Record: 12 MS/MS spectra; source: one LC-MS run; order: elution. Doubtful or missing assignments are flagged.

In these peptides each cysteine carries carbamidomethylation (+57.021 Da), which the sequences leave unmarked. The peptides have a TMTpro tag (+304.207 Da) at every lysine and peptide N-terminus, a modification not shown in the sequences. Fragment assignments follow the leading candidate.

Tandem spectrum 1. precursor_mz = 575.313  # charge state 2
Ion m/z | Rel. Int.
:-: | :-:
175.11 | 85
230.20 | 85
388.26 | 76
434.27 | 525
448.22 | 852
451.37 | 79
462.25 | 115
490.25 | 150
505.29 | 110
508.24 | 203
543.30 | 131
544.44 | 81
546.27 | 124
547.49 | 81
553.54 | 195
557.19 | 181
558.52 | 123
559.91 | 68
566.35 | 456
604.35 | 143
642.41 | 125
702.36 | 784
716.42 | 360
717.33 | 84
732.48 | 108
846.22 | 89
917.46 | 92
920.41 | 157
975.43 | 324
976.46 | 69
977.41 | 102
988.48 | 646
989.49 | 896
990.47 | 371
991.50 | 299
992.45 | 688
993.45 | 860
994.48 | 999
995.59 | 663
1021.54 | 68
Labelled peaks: 175.11 [y_1+ +R] | 546.27 [y_4+ +QNE] | 716.42 [y_6+ +AV] | 434.27 [b_1+ +E] | 505.29 [b_2+ +A] | 604.35 [b_3+ +V] | 732.48 [b_4+ +Q] | 975.43 [b_6+ +NE] | 566.35 [parent-H2O++] | 717.33 [y_6+ M+1] | 976.46 [b_6+ M+1]
Candidate peptides:
#1 EAVQNER (0.90)
PTMs: only the fixed ones; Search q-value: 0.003

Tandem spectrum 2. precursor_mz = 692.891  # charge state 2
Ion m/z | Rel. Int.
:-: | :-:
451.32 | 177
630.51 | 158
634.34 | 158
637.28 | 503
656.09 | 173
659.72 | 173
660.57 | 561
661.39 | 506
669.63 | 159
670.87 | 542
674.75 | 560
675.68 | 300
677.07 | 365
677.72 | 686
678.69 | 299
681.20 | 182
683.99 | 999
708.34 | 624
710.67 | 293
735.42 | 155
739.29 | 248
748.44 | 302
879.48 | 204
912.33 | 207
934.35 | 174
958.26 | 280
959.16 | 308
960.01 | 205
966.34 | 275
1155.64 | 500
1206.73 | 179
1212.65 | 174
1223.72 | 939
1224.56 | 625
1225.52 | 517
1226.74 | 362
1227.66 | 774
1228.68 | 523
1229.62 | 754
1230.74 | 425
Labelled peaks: 451.32 [y_1+ +K] | 748.44 [y_4+ +APE] | 879.48 [y_5+ +M] | 966.34 [y_6+ +S] | 637.28 [b_3+ +NSM] | 708.34 [b_4+ +A] | 934.35 [b_6+ +PE] | 683.99 [parent-H2O++]
Candidate peptides:
#1 NSMAPEK (0.98)
PTMs: only the fixed ones; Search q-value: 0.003; Source protein: Heme oxygenase 2 (Hmox2, O70252)

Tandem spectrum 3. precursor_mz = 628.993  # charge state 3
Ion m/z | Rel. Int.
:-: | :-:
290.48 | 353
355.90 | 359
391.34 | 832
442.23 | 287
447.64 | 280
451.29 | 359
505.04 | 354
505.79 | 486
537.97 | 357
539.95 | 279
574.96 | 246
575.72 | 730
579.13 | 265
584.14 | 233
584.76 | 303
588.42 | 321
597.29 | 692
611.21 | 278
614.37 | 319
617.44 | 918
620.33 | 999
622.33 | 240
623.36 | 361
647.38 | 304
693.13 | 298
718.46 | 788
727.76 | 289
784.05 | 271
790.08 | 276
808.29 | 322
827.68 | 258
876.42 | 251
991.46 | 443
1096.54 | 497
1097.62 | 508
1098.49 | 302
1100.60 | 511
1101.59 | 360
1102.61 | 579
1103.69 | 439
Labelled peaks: 647.38 [y_6+] | 718.46 [y_7+ +A] | 876.42 [y_9+ +SA] | 991.46 [y_10+ +D] | 588.42 [y_12++ +AL] | 442.23 [b_1+ +H] | 290.48 [b_2++ +H] | 355.90 [b_3++ +M] | 391.34 [b_4++ +A] | 447.64 [b_5++ +L] | 1096.54 [b_7+ +DS] | 584.76 [b_8++ +A] | 727.76 [b_11++ +ASQ] | 784.05 [b_12++ +L] | 827.68 [b_13++ +S] | 539.95 [b_7-H2O++] | 579.13 [b_2+ or y_12-H2O++] | 623.36 [parent-H2O+++]
Candidate peptides:
#1 HHMALDSAASQLSGR (0.99)
PTMs: only the fixed ones; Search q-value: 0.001; Source protein: Receptor expression-enhancing protein 6 (Reep6, Q9JM62)

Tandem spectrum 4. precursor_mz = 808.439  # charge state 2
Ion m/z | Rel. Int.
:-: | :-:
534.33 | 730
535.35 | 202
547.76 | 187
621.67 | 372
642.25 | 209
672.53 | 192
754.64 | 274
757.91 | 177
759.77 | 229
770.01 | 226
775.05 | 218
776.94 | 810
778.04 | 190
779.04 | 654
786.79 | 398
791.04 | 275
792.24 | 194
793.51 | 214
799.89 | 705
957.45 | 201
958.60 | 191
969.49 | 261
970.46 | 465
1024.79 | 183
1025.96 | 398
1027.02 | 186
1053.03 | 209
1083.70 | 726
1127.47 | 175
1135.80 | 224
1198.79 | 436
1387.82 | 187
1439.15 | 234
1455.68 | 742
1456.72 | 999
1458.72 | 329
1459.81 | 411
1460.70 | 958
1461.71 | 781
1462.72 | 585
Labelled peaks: 969.49 [y_9+] | 534.33 [b_2+ +ND] | 957.45 [b_7-H2O+] | 535.35 [b_2+ M+1]
Candidate peptides:
#1 NDIGATVHELSR (0.90)
PTMs: only the fixed ones; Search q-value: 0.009; Source protein: Phenylalanine-4-hydroxylase (Pah, P16331)

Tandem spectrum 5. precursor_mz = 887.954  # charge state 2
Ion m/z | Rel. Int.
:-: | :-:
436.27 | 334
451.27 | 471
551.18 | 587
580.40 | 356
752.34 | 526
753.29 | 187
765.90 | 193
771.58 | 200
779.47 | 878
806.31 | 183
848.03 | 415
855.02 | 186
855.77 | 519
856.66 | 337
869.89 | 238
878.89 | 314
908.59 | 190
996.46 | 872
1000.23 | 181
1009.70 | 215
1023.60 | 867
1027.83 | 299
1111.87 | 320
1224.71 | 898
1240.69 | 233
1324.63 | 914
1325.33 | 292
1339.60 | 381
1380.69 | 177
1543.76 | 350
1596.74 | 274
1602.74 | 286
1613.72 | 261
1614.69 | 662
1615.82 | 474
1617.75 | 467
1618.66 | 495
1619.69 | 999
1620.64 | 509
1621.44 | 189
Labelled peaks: 451.27 [y_1+ +K] | 580.40 [y_2+ +E] | 752.34 [y_4+ +TA] | 996.46 [y_6+ +ED] | 1111.87 [y_7+ +D] | 1224.71 [y_8+ +I] | 1339.60 [y_9+ +D] | 436.27 [b_1+ +M] | 551.18 [b_2+ +D] | 779.47 [b_4+ +ID] | 908.59 [b_5+ +E] | 1023.60 [b_6+ +D] | 1324.63 [b_9+ +TAE] | 878.89 [parent-H2O++] | 753.29 [y_4+ M+1]
Candidate peptides:
#1 MDIDEDTAEK (0.99)
PTMs: only the fixed ones; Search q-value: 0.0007; Source protein: 3-keto-steroid reductase/17-beta-hydroxysteroid dehydrogenase 7 (Hsd17b7, O88736)

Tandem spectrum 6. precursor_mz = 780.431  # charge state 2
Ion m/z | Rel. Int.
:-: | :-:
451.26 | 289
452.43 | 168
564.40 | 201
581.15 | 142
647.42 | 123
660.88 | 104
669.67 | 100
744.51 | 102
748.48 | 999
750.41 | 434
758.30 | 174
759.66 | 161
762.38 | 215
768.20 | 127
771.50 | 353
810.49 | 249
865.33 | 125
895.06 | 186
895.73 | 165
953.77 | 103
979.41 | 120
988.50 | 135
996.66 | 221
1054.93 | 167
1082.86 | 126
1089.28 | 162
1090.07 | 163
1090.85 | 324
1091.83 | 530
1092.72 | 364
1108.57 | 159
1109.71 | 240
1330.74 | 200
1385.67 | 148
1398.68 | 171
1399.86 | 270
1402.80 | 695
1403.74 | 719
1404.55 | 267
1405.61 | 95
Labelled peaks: 451.26 [y_1+ +K] | 564.40 [y_2+ +L] | 750.41 [y_4+ +GE] | 865.33 [y_5+ +D] | 1108.57 [y_7+ +EN] | 810.49 [b_4+] | 996.66 [b_6+ +GE] | 1109.71 [b_7+ +L] | 979.41 [y_6+ or b_6-NH3+] | 771.50 [parent-H2O++]
Candidate peptides:
#1 FENDGELK (0.99)
PTMs: only the fixed ones; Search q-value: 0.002; Source protein: Solute carrier organic anion transporter family member (Slco1a1, Q7TQB3)

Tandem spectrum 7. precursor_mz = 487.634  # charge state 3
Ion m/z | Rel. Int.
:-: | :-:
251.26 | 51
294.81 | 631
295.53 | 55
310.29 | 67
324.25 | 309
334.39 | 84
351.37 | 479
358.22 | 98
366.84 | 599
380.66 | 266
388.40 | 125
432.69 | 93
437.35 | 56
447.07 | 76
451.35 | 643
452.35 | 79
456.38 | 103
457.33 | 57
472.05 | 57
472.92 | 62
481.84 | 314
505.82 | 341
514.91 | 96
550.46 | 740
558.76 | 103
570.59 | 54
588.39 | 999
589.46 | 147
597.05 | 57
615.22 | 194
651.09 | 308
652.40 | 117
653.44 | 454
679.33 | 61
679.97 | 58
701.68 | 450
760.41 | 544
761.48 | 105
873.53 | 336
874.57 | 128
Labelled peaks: 451.35 [y_1+ +K] | 588.39 [y_2+ +H] | 294.81 [y_2++] | 351.37 [y_3++ +I] | 456.38 [y_5++ +PI] | 550.46 [b_2+ +MN] | 760.41 [b_4+ +PI] | 380.66 [b_4++] | 873.53 [b_5+ +I] | 437.35 [b_5++] | 505.82 [b_6++ +H] | 481.84 [parent-H2O+++] | 452.35 [y_1+ M+1] | 589.46 [y_2+ M+1] | 761.48 [b_4+ M+1] | 874.57 [b_5+ M+1]
Candidate peptides:
#1 MNPIIHK (0.95)
PTMs: only the fixed ones; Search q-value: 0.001; Source protein: Tryptophan 2,3-dioxygenase (Tdo2, P48776)

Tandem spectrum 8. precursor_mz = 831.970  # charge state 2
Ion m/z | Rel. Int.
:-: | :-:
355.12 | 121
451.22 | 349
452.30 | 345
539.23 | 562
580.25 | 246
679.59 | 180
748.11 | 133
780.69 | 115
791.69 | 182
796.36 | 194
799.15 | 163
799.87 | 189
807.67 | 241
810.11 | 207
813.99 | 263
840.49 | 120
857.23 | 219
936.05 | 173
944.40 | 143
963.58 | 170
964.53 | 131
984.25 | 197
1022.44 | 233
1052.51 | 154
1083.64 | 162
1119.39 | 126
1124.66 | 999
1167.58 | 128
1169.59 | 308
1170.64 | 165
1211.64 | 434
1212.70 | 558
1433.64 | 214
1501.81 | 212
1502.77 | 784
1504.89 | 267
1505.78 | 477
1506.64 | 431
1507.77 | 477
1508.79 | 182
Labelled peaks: 451.22 [y_1+ +K] | 580.25 [y_2+ +E] | 679.59 [y_3+ +V] | 807.67 [y_4+ +Q] | 1124.66 [y_7+ +PGY] | 1211.64 [y_8+ +S] | 539.23 [b_2+ +FS] | 984.25 [b_6+] | 1083.64 [b_7+ +V] | 1212.70 [b_8+ +E]
Candidate peptides:
#1 FSPGYQVEK (0.99)
PTMs: only the fixed ones; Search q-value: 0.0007; Source protein: UDP-glucuronosyltransferase (Ugt2b35, Q8BJL9)

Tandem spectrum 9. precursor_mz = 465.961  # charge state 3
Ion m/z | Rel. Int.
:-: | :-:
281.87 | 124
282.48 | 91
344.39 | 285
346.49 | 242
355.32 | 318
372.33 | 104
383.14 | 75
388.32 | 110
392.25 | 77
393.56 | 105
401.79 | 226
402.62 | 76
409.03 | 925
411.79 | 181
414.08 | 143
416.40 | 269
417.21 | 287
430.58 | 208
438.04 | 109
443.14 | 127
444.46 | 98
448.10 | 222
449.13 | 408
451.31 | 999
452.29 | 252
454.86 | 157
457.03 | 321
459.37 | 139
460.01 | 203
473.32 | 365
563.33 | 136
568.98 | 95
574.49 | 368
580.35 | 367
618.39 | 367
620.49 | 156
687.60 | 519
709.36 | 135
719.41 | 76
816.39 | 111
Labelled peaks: 451.31 [y_1+ +K] | 580.35 [y_2+ +E] | 709.36 [y_3+ +E] | 355.32 [y_3++] | 411.79 [y_4++ +I] | 574.49 [b_3+ +GLV] | 687.60 [b_4+ +I] | 344.39 [b_4++] | 816.39 [b_5+ +E] | 409.03 [b_5++] | 473.32 [b_6++ +E] | 563.33 [y_2-NH3+] | 460.01 [parent-H2O+++] | 452.29 [y_1+ M+1]
Candidate peptides:
#1 GLVIEEK (0.95)
PTMs: only the fixed ones; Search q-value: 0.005; Source protein: Phosphopantothenate--cysteine ligase (Ppcs, Q8VDG5)

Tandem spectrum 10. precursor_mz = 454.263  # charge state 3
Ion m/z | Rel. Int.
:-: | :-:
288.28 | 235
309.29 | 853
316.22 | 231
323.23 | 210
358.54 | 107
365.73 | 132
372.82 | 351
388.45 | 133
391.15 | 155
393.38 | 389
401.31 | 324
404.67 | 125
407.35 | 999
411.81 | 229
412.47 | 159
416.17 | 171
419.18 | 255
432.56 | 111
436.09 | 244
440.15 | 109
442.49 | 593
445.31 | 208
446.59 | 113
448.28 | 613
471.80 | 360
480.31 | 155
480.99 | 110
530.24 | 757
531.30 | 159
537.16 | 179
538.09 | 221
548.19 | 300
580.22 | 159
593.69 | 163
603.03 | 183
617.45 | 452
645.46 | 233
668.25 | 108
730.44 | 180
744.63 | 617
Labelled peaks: 288.28 [y_2+ +IR] | 401.31 [y_3+ +L] | 530.24 [y_4+ +E] | 730.44 [y_6+ +SL] | 365.73 [y_6++] | 471.80 [y_8++ +PD] | 419.18 [b_1+ +N] | 416.17 [b_5++] | 480.99 [b_6++ +E] | 407.35 [b_5-H2O++] | 448.28 [parent-H2O+++] | 531.30 [y_4+ M+1]
Candidate peptides:
#1 NPDSLELIR (0.80)
#2 NPDLSELIR (0.15)
The order of two neighbouring residues is in doubt.

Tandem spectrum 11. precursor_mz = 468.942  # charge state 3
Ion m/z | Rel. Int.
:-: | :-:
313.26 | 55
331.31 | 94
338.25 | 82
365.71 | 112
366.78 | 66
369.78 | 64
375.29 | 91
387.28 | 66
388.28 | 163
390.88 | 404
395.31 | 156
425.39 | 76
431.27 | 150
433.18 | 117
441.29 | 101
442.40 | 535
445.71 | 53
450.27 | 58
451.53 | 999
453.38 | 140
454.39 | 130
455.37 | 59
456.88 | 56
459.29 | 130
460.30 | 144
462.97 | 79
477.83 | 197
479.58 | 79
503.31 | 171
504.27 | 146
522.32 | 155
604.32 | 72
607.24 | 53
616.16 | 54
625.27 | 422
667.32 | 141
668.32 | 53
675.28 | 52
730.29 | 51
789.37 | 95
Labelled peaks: 375.29 [y_3+ +SLR] | 503.31 [y_4+ +Q] | 730.29 [y_7+ +GGL] | 365.71 [y_7++] | 604.32 [b_3+ +LDA] | 675.28 [b_4+ +A] | 789.37 [b_6+ +GG] | 395.31 [b_6++] | 451.53 [b_7++ +L]
Candidate peptides:
#1 LDAAGGLQSLR (0.90)
PTMs: only the fixed ones; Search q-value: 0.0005; Source protein: Aspartate dehydrogenase domain-containing protein (Aspdh, Q9DCQ2)

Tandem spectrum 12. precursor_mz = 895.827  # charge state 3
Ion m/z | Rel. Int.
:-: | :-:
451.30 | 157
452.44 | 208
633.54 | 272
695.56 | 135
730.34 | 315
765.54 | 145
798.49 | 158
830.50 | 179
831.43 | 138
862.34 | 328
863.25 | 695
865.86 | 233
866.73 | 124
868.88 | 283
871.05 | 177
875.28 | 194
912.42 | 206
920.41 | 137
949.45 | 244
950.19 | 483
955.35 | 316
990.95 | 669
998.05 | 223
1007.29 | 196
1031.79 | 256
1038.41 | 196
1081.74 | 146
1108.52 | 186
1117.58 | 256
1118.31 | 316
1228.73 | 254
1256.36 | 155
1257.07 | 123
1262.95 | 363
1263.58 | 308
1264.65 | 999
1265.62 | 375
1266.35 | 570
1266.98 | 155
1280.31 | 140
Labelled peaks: 451.30 [y_1+ +K] | 765.54 [y_4+ +SVQ] | 862.34 [y_5+ +P] | 949.45 [y_6+ +S] | 865.86 [y_10++] | 1117.58 [y_15++] | 955.35 [b_6+] | 868.88 [b_10++] | 912.42 [b_11++ +S] | 1118.31 [b_15++]
Candidate peptides:
#1 FAGPYDKGEYSPSVQK (0.90)
PTMs: only the fixed ones; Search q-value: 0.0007; Source protein: Uricase (Uox, P25688)

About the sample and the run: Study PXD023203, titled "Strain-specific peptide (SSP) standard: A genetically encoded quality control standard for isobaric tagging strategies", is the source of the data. Biological source: Mus musculus. Recorded for this sample: material: liver; mixed channels: liver from 8 mouse strains (129S1/SvImJ, A/J, C57BL/6J, CAST/EiJ, NOD/ShiLtJ, NZO/HlLtJ, PWK/PhJ, WSB/EiJ). Peptides were produced with trypsin as the protease. Acquisition: CID on Orbitrap Eclipse. Fragment tolerance: 0.5 m/z.